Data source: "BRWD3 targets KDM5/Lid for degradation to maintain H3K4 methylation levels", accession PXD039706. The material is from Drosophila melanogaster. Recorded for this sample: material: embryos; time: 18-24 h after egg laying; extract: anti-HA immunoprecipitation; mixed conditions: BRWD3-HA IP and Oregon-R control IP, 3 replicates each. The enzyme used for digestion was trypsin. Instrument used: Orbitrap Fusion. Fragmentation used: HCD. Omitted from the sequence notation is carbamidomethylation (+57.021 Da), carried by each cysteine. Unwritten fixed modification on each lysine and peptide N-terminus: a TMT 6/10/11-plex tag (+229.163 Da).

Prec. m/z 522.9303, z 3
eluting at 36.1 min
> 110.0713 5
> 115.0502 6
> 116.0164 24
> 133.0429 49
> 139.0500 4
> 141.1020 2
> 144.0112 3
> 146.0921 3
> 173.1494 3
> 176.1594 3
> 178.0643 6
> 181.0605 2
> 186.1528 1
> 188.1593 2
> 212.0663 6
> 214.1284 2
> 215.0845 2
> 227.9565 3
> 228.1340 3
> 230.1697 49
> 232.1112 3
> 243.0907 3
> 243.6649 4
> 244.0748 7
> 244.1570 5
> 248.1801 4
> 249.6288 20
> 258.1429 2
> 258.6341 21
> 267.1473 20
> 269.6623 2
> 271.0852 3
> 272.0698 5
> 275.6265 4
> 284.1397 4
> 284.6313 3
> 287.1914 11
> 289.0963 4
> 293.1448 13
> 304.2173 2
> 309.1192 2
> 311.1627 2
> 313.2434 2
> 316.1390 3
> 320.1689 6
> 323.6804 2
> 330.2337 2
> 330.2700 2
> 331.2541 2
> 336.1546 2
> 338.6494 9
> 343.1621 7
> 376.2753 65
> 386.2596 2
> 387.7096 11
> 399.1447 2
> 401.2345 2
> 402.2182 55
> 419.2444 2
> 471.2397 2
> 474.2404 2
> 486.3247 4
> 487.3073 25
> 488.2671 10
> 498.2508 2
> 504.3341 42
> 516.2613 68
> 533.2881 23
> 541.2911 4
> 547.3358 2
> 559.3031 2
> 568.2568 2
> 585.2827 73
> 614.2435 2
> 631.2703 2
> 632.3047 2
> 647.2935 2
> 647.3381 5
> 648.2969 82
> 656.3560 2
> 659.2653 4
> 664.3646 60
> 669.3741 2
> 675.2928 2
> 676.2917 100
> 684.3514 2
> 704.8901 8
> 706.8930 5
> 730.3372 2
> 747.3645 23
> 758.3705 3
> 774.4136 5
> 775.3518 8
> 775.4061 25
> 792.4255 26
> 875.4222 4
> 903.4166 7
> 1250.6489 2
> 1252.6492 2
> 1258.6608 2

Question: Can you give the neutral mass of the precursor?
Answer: Take the m/z, subtract 1.00728, multiply what remains by 3, and you get 1565.769 Da.

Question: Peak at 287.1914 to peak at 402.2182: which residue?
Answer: Subtraction gives 115.0268, which matches the residue mass of aspartate (D) (115.0269).

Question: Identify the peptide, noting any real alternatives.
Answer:
* GDNCVQCQK, high, 99%

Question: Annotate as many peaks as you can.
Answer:
mz,ion
133.0429,immonium C(cam)
228.1340,int. VQ
230.1697,intact tag
244.1570,y(2)-NH3++
287.1914,b(1)
289.0963,int. QC
376.2753,y(1)
402.2182,b(2)
486.3247,y(2)-H2O
487.3073,y(2)-NH3
488.2671,a(3)
498.2508,b(3)-H2O
504.3341,y(2)
516.2613,b(3)
647.3381,y(3)-NH3
648.2969,a(4)
659.2653,b(4)-NH3
664.3646,y(3)
676.2917,b(4)
774.4136,y(4)-H2O
792.4255,y(4)
875.4222,a(6)
903.4166,b(6)

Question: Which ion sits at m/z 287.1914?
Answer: The identity of the m/z 287.1914 peak is b(1): the first residue (G), charge 1+.